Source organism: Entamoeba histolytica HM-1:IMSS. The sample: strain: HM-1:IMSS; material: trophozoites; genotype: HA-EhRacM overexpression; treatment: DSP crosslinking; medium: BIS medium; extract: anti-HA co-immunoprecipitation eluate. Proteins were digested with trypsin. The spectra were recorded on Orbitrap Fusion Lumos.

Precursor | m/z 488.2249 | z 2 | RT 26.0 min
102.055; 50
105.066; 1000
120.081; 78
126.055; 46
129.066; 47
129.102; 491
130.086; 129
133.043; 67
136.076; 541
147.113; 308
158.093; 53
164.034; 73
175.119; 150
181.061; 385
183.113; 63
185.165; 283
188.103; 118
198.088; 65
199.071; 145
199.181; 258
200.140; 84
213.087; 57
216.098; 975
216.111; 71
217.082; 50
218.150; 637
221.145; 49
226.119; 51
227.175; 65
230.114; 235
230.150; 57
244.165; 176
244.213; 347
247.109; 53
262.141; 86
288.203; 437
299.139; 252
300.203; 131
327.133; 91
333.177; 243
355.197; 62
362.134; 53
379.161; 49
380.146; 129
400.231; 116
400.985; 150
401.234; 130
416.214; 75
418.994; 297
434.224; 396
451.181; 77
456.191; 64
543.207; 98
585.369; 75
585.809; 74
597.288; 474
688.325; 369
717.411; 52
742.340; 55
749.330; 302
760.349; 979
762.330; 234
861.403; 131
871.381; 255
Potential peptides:
* SQYYTDAK - 0.99
PTMs: none; Molecular formula: C43H62N10O16; Bond coverage: 6 of 7; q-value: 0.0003; Protein match: Dipeptidyl-peptidase, putative (EHI_182720, C4LV53); Residues: 563-570; Protein's organism: Entamoeba histolytica; Precursor neutral mass: 974.435 Da
Peak identities:
m/z 129.102: y1-H2O
m/z 130.086: y1-NH3
m/z 136.076: Imm-Y
m/z 147.113: y1
m/z 188.103: a2
m/z 198.088: b2-H2O
m/z 199.071: b2-NH3
m/z 200.140: y2-H2O
m/z 216.098: b2
m/z 217.082: int TD
m/z 218.150: y2
m/z 299.139: int YY-CO
m/z 327.133: int YY
m/z 333.177: y3
m/z 362.134: b3-NH3
m/z 379.161: b3
m/z 380.146: int YTD
m/z 416.214: y4-H2O
m/z 434.224: y4
m/z 451.181: int YTDA
m/z 543.207: int YYTD
m/z 597.288: y5
m/z 742.340: y6-H2O
m/z 760.349: y6
m/z 871.381: y7-NH3